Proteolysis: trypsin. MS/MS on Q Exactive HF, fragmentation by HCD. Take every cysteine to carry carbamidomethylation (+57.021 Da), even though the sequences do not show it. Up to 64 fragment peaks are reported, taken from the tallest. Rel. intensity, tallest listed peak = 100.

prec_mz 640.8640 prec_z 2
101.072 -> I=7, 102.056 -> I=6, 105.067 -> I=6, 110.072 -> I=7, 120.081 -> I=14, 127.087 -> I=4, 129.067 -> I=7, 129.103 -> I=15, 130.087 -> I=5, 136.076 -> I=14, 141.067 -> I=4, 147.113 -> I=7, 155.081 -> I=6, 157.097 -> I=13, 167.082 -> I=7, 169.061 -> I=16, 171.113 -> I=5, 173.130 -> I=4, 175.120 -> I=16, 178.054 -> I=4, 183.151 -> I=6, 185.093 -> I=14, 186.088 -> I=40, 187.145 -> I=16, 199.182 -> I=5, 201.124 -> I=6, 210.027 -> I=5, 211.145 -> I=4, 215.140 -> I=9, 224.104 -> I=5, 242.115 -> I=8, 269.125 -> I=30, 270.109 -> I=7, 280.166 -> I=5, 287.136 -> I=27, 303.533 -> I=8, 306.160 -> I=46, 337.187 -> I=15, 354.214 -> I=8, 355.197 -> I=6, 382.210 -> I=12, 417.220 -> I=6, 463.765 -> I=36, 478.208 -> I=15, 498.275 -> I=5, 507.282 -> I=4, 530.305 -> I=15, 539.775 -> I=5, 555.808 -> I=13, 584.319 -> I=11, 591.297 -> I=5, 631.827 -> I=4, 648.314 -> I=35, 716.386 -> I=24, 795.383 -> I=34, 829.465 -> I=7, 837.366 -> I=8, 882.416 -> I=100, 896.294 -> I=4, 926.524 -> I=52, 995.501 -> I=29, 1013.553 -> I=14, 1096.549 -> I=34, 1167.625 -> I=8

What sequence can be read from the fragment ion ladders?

Neutral precursor mass: 1279.713 Da, from m/z 640.8640 at charge 2+.

Beginning at water plus a proton (19.018), read the y ions from the C-terminus:
y1 175.120: +156.102 = R
y3 417.220: +242.100 = a gap (could be N + Q, in either order)
y4 530.305: +113.085 = L/I
y5 716.386: +186.081 = W
y6 829.465: +113.079 = L/I
y7 926.524: +97.059 = P
y8 1013.553: +87.029 = S
y10 1167.625: +154.072 = a gap (could be G + P, in either order)
The whole peptide (MH+) lies 113.10 above the last y ion, matching L/I

b ladder from the N-terminus, baseline proton = 1.007:
b2 171.113: +170.106 = a gap (could be A + V, or G + L/I, in either order)
b4 355.197: +184.084 = a gap (could be P + S, in either order)

The complement of y 1167.625 lies 57.01 from b 171.113: G
The complement of y 1013.553 lies 97.06 from b 171.113: P

Partial sequence: LGPSPLWL{242.100}R. Mass does not tell L from I, so L stands for either.

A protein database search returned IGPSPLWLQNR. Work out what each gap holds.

Gap 242.100 -> QN (242.102)
Calculated mass 1279.704 Da; observed 1279.713 Da.

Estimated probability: 99%
Ion assignments:
Imm-Q 101.072
b2 171.113
y1 175.120
int. GPS-H2O 224.104
int. GPS 242.115
b4-H2O 337.187
b4 355.197
y3 417.220
y7++ 463.765
y8-H2O++ 498.275
y8++ 507.282
y4 530.305
y9++ 555.808
y10++ 584.319
y5 716.386
y6 829.465
y7 926.524
y8 1013.553
y10 1167.625